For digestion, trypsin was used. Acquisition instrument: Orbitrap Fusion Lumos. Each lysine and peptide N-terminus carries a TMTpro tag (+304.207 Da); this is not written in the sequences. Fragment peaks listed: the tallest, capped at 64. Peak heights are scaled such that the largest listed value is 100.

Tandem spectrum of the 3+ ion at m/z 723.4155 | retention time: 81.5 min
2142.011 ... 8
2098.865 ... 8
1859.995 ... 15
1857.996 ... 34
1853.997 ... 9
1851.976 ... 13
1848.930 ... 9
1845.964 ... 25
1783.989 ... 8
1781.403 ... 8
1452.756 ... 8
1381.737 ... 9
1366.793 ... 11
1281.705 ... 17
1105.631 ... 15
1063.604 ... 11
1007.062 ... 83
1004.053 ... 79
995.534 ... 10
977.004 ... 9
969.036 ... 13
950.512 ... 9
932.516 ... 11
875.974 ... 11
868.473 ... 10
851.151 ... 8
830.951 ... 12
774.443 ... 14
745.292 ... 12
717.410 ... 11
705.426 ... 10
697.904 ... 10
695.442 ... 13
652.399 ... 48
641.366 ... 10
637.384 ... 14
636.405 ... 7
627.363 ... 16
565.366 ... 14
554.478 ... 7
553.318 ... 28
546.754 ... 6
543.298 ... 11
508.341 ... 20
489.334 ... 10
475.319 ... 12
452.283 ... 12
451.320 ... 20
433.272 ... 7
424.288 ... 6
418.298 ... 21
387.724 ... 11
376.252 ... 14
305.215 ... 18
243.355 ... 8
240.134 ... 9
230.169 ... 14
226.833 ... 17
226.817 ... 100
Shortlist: unassigned